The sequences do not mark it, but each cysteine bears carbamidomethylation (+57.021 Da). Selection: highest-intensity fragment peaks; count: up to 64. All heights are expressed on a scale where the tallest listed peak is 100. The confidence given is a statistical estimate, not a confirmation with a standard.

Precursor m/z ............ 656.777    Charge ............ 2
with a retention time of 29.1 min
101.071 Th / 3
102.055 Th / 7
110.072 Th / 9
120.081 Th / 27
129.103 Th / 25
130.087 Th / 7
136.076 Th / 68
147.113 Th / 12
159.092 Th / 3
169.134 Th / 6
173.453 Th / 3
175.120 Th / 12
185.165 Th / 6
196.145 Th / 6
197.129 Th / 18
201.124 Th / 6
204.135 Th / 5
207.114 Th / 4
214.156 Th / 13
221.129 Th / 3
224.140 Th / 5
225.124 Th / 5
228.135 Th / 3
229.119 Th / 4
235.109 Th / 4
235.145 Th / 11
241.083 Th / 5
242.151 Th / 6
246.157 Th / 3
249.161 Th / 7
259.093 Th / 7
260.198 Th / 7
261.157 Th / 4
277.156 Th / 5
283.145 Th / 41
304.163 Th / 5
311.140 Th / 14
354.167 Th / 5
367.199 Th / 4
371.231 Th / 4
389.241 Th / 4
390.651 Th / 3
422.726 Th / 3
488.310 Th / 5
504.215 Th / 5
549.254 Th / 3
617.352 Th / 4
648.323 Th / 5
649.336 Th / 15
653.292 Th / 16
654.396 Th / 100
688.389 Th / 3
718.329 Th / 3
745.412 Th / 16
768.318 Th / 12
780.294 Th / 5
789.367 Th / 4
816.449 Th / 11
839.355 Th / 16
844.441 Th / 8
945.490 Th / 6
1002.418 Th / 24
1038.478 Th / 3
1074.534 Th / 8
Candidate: YFYADGYEER
Match confidence: 0.99
Mods: none | Chemical formula: C61H77N13O20 | Theoretical neutral mass: 1311.5408 Da | Share of listed intensity explained: 36% | Observed mass: 1311.539 Da
What each peak is: 102.055 is E immonium, 120.081 is F immonium, 136.076 is Y immonium, 175.120 is y1+, 283.145 is a2+, 304.163 is y2+, 311.140 is b2+, 653.292 is y5+, 768.318 is y6+, 839.355 is y7+, 1002.418 is y8+
Apparently also in the isolation window: MMHENHIGGIPVVDTEGK [z=3] - 147.113 is y1+, 204.135 is y2+, 549.254 is y5+, 648.323 is y6+, 780.294 is b6+, 844.441 is y8+

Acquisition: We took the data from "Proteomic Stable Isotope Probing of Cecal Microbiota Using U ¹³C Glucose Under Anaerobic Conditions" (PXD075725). Recorded for this sample: organism: mouse cecal microbiota; treatment: 100% U-13C glucose labelling; medium: deoxygenated M9 medium with 0.3 g/L sodium thioglycolate; setting: anaerobic incubation. The digesting enzyme was trypsin. The measurements used Orbitrap Fusion Lumos as the mass spectrometer and HCD for fragmentation.